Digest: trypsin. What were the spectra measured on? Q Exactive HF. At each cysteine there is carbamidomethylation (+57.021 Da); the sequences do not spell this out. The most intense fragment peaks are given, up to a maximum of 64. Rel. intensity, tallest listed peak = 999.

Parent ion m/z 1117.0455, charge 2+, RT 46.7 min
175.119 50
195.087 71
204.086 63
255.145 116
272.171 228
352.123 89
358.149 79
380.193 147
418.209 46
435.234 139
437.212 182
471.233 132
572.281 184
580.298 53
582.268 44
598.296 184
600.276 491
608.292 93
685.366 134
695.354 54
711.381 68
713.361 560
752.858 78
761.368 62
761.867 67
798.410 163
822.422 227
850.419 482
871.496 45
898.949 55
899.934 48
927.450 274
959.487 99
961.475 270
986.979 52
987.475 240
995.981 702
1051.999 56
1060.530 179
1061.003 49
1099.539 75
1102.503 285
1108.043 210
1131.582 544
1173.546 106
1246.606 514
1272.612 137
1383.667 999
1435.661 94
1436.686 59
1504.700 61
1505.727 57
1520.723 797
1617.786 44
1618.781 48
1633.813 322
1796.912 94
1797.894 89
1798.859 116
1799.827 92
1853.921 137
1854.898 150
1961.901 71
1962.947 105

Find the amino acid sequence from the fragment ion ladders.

A precursor at m/z 1117.0455 with charge 2+ means a neutral mass of 2232.076 Da.

y-ion ladder, read starting at the C-terminus, from H2O plus a proton (19.018):
y1 175.119: +156.101 = R
y2 272.171: +97.052 = P
y3 435.234: +163.063 = Y
y4 598.296: +163.062 = Y
y5 711.381: +113.085 = L/I
y6 798.410: +87.029 = S
y7 961.475: +163.065 = Y
y9 1131.582: +170.107 = a gap (could be A + V, or G + L/I, in either order)
y10 1246.606: +115.024 = D
y11 1383.667: +137.061 = H
y12 1520.723: +137.056 = H
y13 1633.813: +113.090 = L/I
From the final y ion to the full peptide (MH+): 599.27 = a gap, left open

With a proton (1.007) as the starting point, the b ladder from the N-terminus reads:
b 380.193: +379.186 = a gap, left open
b 437.212: +57.019 = G
b 600.276: +163.064 = Y
b 713.361: +113.085 = L/I
b 850.419: +137.058 = H
b 987.475: +137.056 = H
b 1102.503: +115.028 = D
b 1173.546: +71.043 = A
b 1272.612: +99.066 = V
b 1435.661: +163.049 = Y
b 1798.859: +363.198 = a gap, left open
Last b -> MH+ - H2O (whole peptide): 416.21 = a gap, left open

These singly charged ions give only part of the sequence: (379.186 Da)GYLHHDAVYSLYYPR. Mass does not tell L from I, so L stands for either.

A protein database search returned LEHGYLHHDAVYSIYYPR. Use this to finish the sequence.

Gap 379.186 -> LEH (379.186)
The whole peptide comes to 2232.075 Da, against 2232.076 measured.

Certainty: very strong
Marked peaks: 175.119 y1 | 272.171 y2 | 435.234 y3 | 598.296 y4 | 711.381 y5 | 798.410 y6 | 961.475 y7 | 1131.582 y9 | 1246.606 y10 | 1383.667 y11 | 1520.723 y12 | 1633.813 y13 | 898.949 y14(2+) | 927.450 y15(2+) | 995.981 y16(2+) | 380.193 b3 | 437.212 b4 | 600.276 b5 | 713.361 b6 | 850.419 b7 | 987.475 b8 | 1102.503 b9 | 1173.546 b10 | 1272.612 b11 | 1435.661 b12 | 1798.859 b15 | 899.934 b15(2+) | 1961.901 b16 | 255.145 y2-NH3 | 418.209 y3-NH3 | 986.979 y16-H2O(2+) | 1051.999 y17-NH3(2+) | 582.268 b5-H2O | 695.354 b6-H2O | 1504.700 b13-H2O | 752.858 b13-H2O(2+) | 1617.786 b14-H2O | 572.281 a5 | 685.366 a6 | 822.422 a7 | 959.487 a8 | 1108.043 precursor-H2O(2+) | 195.087 int HG | 358.149 int HGY | 471.233 int HGYL | 1618.781 b14-H2O 13C